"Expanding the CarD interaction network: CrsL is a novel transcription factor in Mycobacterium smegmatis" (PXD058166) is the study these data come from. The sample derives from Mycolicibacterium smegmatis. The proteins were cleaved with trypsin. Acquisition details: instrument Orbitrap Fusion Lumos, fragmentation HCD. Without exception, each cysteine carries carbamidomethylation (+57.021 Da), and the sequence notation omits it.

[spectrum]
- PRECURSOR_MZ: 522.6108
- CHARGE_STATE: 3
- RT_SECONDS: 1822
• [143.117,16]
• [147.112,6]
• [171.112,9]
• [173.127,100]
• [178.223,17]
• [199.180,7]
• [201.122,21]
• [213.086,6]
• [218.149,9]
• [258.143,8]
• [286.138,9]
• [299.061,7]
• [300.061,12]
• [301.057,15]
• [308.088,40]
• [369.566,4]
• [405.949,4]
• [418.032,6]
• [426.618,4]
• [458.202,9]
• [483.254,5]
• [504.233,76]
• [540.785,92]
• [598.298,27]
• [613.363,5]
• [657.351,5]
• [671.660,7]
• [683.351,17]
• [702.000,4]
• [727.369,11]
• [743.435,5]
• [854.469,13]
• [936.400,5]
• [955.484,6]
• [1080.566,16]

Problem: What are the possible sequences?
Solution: SLGIDPETGHEIVAK
Confidence: 0.99

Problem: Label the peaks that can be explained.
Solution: a2 (173.127), y10^2 (540.785), y11^2 (598.298), b2 (201.122), y13^2 (683.351), internal-LG-CO (143.117), y10 (1080.566), y8 (854.469), internal-GID (286.138), internal-LG (171.112), y2 (218.149), b3 (258.143), y1 (147.112), internal-DP (213.086), y9-H2O^2 (483.254)

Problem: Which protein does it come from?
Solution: DNA topoisomerase 1 (topA, A0R5D9), residues 707 to 721.

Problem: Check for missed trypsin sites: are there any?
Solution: No, none.

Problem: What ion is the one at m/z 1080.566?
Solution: Assignment for m/z 1080.566: y10, i.e. the last 10 residues (PETGHEIVAK), charge 1+.

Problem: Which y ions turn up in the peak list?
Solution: y1, y2, y8, y10, y11 and y13.